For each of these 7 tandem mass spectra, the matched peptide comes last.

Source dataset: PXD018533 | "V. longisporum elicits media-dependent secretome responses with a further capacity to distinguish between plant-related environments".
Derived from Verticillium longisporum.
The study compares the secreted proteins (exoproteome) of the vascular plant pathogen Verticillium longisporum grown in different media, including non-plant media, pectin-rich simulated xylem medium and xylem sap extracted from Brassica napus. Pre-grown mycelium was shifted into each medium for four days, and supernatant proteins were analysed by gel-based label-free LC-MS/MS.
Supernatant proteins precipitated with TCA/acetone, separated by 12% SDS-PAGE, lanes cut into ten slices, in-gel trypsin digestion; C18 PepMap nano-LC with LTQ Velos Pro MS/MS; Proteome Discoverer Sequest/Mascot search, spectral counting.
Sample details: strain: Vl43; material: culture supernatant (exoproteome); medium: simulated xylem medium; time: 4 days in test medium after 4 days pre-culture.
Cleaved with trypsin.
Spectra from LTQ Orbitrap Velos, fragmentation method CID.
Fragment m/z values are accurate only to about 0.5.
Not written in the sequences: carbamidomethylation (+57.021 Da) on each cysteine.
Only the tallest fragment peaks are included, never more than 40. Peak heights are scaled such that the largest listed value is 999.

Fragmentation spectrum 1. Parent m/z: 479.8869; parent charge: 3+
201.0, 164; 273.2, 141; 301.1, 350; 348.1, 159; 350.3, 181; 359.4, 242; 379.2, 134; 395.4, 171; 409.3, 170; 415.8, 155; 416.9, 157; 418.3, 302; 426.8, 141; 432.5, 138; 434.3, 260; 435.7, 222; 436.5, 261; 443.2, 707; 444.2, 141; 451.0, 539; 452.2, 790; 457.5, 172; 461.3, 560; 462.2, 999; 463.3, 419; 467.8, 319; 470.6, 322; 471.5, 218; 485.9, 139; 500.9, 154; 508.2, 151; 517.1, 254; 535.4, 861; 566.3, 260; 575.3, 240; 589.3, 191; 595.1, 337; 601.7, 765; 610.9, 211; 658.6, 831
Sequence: GCADLADSLSCLR [highly likely]
Stretches of unproven order: G1-C2, D4-L5, A6-L9, S10-R13
Peaks accounted for:
443.2 b9-H2O²⁺
452.2 b9²⁺
461.3 y8²⁺
517.1 b5
535.4 y4
575.3 y10²⁺
610.9 y11²⁺

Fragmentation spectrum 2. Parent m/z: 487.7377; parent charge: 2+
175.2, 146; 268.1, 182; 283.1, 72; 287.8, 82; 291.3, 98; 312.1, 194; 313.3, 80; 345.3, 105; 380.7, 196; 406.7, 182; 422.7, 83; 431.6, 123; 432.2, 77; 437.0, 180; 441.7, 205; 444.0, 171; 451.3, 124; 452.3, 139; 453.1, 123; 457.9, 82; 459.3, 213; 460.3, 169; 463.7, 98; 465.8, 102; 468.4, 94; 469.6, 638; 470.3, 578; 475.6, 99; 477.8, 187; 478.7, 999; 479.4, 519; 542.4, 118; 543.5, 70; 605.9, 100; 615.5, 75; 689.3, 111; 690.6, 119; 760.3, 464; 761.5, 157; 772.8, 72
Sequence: LTAFDDHR [almost certain]
Stretches of unproven order: L1-T2
Peaks accounted for:
175.2 y1
268.1 b3-H2O
312.1 y2
345.3 y5²⁺
380.7 y6²⁺
478.7 prec-H2O²⁺
542.4 y4
689.3 y5
760.3 y6
761.5 y6 M+1

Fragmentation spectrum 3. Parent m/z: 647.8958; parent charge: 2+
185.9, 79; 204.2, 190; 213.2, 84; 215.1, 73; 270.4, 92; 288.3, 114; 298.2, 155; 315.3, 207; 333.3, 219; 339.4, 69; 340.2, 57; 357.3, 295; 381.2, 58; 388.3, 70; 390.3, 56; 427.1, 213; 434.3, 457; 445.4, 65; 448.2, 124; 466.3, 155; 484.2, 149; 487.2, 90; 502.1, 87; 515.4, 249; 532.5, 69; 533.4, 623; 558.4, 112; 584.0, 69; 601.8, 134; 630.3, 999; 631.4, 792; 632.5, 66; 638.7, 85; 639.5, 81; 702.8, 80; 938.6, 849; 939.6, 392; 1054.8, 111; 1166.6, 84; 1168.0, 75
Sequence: KLDPLGLAVVGGR [almost certain]
Stretches of unproven order: L2-D3, P4-L7, V10-G11, G12-R13
Peaks accounted for:
215.1 y2-NH3
339.4 b3-H2O
357.3 b3
388.3 y4
487.2 y5
532.5 b11²⁺
558.4 y6
584.0 y12²⁺
638.7 prec-H2O²⁺
938.6 y10
939.6 y10 M+1
1166.6 y12

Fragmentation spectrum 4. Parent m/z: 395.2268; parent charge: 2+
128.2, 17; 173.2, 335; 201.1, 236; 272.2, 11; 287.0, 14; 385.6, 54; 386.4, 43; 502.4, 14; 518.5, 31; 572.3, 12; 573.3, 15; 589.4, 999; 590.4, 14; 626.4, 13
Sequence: SIANSVAK [almost certain]
Stretches of unproven order: S1-I2, N4-K8
Peaks accounted for:
173.2 a2
201.1 b2
518.5 y5
589.4 y6
590.4 y6 M+1

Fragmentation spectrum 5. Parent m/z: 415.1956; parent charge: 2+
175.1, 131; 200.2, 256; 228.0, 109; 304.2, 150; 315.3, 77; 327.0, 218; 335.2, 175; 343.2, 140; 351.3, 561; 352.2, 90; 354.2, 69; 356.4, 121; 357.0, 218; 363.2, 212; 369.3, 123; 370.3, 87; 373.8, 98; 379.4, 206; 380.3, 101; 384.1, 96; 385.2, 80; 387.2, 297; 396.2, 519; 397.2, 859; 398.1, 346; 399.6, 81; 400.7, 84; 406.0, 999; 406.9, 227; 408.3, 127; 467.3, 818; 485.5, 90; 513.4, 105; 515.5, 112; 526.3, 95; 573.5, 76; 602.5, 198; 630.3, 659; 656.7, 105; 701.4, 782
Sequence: GAAYYER [almost certain]
Stretches of unproven order: G1-A2
Peaks accounted for:
175.1 y1
200.2 b3
304.2 y2
335.2 a4
351.3 y5²⁺
363.2 b4
406.0 prec-H2O²⁺
467.3 y3
526.3 b5
630.3 y4
701.4 y5

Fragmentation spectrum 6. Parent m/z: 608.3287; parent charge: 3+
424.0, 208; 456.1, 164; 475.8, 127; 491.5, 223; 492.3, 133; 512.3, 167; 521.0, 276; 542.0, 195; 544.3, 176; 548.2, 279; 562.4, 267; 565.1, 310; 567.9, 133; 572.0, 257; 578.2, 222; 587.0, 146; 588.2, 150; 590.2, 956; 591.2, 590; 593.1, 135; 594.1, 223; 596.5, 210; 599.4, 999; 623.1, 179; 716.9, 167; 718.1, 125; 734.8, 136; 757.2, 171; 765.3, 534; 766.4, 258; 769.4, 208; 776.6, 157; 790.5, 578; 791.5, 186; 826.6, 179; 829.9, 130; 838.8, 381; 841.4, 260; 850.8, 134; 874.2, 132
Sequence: YQPLPGLAAALESFAFK [highly likely]
Stretches of unproven order: Y1-L7, L11-S13, F14-A15
Peaks accounted for:
492.3 y9²⁺ or b10²⁺
512.3 y4
599.4 y5 or b5
765.3 b15²⁺
769.4 b7
838.8 b16²⁺
841.4 y7

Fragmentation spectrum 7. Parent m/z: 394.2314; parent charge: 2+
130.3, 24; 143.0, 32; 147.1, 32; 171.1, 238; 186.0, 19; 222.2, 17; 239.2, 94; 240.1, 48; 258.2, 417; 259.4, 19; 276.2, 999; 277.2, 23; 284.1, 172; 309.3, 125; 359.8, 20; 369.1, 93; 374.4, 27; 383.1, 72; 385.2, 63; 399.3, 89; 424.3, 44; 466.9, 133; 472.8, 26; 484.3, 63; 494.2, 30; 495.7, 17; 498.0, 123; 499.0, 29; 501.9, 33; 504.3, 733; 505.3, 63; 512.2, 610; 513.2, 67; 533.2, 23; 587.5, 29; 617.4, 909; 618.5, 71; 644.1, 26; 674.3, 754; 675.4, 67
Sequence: LGLIDEK [highly likely]
Stretches of unproven order: I4-D5
Peaks accounted for:
143.0 a2
147.1 y1
171.1 b2
276.2 y2
284.1 b3
309.3 y5²⁺
385.2 prec-H2O²⁺
484.3 a5
494.2 b5-H2O
504.3 y4
505.3 y4 M+1
512.2 b5
513.2 b5 M+1
617.4 y5
618.5 y5 M+1
674.3 y6
675.4 y6 M+1